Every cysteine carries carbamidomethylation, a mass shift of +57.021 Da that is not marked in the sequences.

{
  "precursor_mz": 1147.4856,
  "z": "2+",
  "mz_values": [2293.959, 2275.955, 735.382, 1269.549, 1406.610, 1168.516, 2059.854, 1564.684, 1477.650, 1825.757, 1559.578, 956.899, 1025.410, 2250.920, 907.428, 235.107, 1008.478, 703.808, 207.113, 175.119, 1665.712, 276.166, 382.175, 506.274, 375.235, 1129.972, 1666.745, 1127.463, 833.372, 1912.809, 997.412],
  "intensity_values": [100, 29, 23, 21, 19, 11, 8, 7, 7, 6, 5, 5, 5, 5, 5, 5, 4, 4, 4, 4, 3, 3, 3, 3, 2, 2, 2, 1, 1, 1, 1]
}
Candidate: AYFSCTSAHTCTGDGTAMVTR
Confidence: firm, 99%
Modifications: only the fixed ones
Molecular formula: C93H144N28O34S3
Calculated mass: 2292.9562 Da
Mass error: +0.2 ppm
Cleavages seen: 16 of 20
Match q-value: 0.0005
From protein: succinate dehydrogenase (NEMVEDRAFT_v1g113343, A7SCJ3)
Organism: Nematostella vectensis
Observed mass: 2292.957 Da
Ions assigned: 175.119: y1, 276.166: y2, 375.235: y3, 506.274: y4, 735.382: y7, 907.428: y9, 1008.478: y10, 1168.516: y11, 1269.549: y12, 1406.610: y13, 703.808: y13(2+), 1477.650: y14, 1564.684: y15, 1665.712: y16, 833.372: y16(2+), 1825.757: y17, 1912.809: y18, 956.899: y18(2+), 2059.854: y19, 235.107: b2, 382.175: b3, 1025.410: b9, 1559.578: b14, 207.113: a2, 997.412: a9, 2293.959: precursor

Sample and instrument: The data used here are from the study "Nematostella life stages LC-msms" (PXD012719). The sample was prepared from Nematostella vectensis. Digest: trypsin. Data were collected on Q Exactive. The software merged each recognised isotope cluster into one peak at charge 1.